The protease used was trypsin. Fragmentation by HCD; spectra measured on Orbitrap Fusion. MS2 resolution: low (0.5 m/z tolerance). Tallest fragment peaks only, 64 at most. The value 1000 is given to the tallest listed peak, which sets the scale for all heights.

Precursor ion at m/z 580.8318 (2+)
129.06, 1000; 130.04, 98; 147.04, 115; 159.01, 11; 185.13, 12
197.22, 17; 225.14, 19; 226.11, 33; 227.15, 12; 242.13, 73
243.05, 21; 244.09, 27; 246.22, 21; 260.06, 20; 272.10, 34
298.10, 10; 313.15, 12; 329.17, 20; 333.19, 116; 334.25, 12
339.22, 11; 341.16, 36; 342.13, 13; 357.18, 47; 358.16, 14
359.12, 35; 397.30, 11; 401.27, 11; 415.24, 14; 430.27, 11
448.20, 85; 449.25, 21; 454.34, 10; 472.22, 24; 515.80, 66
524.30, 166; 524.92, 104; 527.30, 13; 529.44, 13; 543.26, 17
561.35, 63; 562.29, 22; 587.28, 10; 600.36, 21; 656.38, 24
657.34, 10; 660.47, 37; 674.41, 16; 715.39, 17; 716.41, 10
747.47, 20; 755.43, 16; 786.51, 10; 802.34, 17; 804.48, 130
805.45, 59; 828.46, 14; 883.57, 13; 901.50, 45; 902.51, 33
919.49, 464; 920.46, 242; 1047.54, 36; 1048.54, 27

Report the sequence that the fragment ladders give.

The precursor, m/z 580.8318 with charge state 2+, has neutral mass 1159.649 Da.

Reading the y ions from the C-terminus, with water plus a proton (19.018) as the start:
y1 147.04: +128.02 = K/Q
y2 246.22: +99.18 = V
y3 333.19: +86.97 = S
y4 448.20: +115.01 = D
y5 561.35: +113.15 = L/I
y6 660.47: +99.12 = V
y7 747.47: +87.00 = S
y8 804.48: +57.01 = G
y9 919.49: +115.01 = D
y10 1047.54: +128.05 = K/Q
From the last y ion up to MH+: 113.12 = L/I

We read the b series from the N-terminus, starting from a proton (1.007):
b2 242.13: +241.12 = maybe K/Q + L/I; order not shown
b3 357.18: +115.05 = D
b? 600.36: +243.18 = maybe D + K/Q, or E + N, or G + W, or R + S; order not shown

Peptide match IKDGSVIDSVK; calc. mass 1159.645 Da. Note that the steps do not separate L from I or K from Q.

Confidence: 99%
Fragment ions: 147.04 (y1), 246.22 (y2), 333.19 (y3), 448.20 (y4), 561.35 (y5), 660.47 (y6), 747.47 (y7), 804.48 (y8), 919.49 (y9), 1047.54 (y10), 524.30 (y10^2+), 242.13 (b2), 357.18 (b3), 600.36 (b6), 129.06 (y1-H2O), 272.10 (y5-H2O^2+), 901.50 (y9-H2O), 358.16 (b3 M+1), 449.25 (y4 M+1), 562.29 (y5 M+1), 805.45 (y8 M+1), 920.46 (y9 M+1), 1048.54 (y10 M+1)